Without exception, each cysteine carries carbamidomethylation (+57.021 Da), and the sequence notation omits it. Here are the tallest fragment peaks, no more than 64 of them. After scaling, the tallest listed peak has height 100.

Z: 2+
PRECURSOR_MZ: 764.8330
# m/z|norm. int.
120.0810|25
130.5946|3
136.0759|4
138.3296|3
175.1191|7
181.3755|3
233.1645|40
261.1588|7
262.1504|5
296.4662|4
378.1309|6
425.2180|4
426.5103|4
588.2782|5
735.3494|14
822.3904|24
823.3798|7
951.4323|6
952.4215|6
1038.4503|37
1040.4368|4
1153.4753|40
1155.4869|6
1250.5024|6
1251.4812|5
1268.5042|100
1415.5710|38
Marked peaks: 175.1191 is y1, 262.1504 is y2, 425.2180 is y3, 588.2782 is y4, 735.3494 is y5, 822.3904 is y6, 951.4323 is y7, 1038.4503 is y8, 1153.4753 is y9, 1268.5042 is y10, 1415.5710 is y11, 261.1588 is b2, 1250.5024 is y10-H2O, 1251.4812 is y10-NH3, 233.1645 is a2, 378.1309 is internal-FDD, 120.0810 is F immonium, 136.0759 is Y immonium
Match: IFDDSESFYYSR [0.99]
Modifications: none | Calculated monoisotopic mass: 1527.6518 Da | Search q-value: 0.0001 | Observed mass: 1527.651 Da | Residues whose order the peaks leave open: none

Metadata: Organisms in this study: Spodoptera frugiperda and Trichoplusia ni. The protease here was trypsin. Peaks come from MaxQuant's processed lists, in which most multiply charged fragments are given as 1+.